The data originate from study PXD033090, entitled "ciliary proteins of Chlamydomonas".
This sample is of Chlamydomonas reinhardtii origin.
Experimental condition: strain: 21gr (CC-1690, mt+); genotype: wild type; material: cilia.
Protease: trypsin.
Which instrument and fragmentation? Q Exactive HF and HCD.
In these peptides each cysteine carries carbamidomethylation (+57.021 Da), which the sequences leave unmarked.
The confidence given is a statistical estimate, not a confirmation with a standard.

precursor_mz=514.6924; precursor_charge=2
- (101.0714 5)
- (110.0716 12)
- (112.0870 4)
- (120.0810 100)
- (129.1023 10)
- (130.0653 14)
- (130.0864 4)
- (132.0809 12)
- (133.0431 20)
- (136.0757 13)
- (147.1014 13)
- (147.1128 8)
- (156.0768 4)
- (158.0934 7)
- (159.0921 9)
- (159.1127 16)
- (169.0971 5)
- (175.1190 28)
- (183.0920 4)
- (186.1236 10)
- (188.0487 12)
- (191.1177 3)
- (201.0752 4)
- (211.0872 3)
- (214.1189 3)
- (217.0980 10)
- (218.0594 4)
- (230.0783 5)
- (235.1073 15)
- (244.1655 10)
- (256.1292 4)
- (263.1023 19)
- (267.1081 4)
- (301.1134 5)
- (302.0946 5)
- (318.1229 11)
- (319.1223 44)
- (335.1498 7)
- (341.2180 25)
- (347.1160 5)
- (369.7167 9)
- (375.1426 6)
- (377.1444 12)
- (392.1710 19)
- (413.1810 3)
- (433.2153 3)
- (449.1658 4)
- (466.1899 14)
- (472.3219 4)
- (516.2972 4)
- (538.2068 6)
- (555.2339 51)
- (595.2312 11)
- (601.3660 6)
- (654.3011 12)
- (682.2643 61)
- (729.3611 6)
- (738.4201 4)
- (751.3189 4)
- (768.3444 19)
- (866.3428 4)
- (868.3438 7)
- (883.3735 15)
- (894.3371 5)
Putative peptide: CWSEMCR
Estimated confidence: 99%
Calculated monoisotopic mass: 1027.3674 Da | Error: +2.8 ppm | Share of listed intensity explained: 29% | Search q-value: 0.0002 | From protein: Dynein axonemal heavy chain 7 (CHLRE_05g244250v5, A0A2K3DSC5) | Position in protein: 3605-3611 | Measured neutral mass: 1027.370 Da | Order not fixed by the main ion series: none
Annotation: y1 = 175.1190, y2 = 335.1498, y3 = 466.1899, y4 = 595.2312, y5 = 682.2643, y6 = 868.3438, b2 = 347.1160, y1-NH3 = 158.0934, y2-NH3 = 318.1229, y3-NH3 = 449.1658, a1 = 133.0431, a2 = 319.1223, R-NH3 immonium = 112.0870, W immonium = 159.0921